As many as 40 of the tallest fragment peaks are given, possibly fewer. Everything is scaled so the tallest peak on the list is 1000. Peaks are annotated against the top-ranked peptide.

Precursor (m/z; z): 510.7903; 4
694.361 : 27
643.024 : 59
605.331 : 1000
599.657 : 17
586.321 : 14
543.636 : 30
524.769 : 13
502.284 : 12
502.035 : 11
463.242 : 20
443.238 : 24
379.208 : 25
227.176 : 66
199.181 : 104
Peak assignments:
- 379.208: y8++
- 443.238: y9++ +Q
- 524.769: y10++ +Y
- 694.361: y13++ +PEL
- 463.242: y13+++
- 543.636: y15+++ +IK
- 586.321: y16+++ +Q
- 605.331: y17+++ +G
- 643.024: y18+++ +I
- 227.176: b2 +LI
- 199.181: a2
Top candidate: LIGQIKPELYQGTGPGGRR
Confidence in the match: 90%
Mods: none
Elemental formula: C90H150N28O26
Calculated monoisotopic mass: 2039.1276 Da
Mass error: +2.2 ppm
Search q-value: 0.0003
Organism: Mus musculus
Residues whose order the peaks leave open: I5-K6, P7-L9, G12-R19

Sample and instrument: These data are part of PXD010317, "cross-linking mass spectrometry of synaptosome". The material is from Mus musculus. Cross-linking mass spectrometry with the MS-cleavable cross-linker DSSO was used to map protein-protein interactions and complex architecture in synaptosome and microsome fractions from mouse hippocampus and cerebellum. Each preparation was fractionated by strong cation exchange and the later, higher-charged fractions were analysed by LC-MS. Conditions of this sample: run type: fraction series; strain: C57BL/6; material: cerebellum; extract: synaptosome fraction; treatment: DSSO cross-linking; fraction: SCX fraction 19. Peptides were generated by digestion with trypsin. Instrument used: LTQ Orbitrap Elite. Fragmentation used: CID.